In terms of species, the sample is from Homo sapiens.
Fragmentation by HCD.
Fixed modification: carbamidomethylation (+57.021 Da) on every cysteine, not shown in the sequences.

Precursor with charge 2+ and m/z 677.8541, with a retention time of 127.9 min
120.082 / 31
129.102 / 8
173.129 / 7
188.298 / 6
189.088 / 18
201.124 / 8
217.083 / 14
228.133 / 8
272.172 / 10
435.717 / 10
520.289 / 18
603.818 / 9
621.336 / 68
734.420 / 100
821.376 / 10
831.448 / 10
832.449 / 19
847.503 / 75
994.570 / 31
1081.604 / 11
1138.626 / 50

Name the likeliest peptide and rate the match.
SEGSFLLTTFPR, firm, 99%

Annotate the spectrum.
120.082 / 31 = immonium F
129.102 / 8 = ?
173.129 / 7 = ?
188.298 / 6 = ?
189.088 / 18 = a2
201.124 / 8 = ?
217.083 / 14 = b2
228.133 / 8 = ?
272.172 / 10 = y2
435.717 / 10 = ?
520.289 / 18 = y4
603.818 / 9 = ?
621.336 / 68 = y5
734.420 / 100 = y6
821.376 / 10 = ?
831.448 / 10 = ?
832.449 / 19 = ?
847.503 / 75 = y7
994.570 / 31 = y8
1081.604 / 11 = y9
1138.626 / 50 = y10

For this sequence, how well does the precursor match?
Against the calculated m/z of 677.8537, the error is +0.6 ppm.

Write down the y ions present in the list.
y2, y4, y5, y6, y7, y8, y9 and y10.

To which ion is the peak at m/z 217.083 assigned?
Peak at m/z 217.083, assigned b2: the first 2 residues (SE), charge 1+.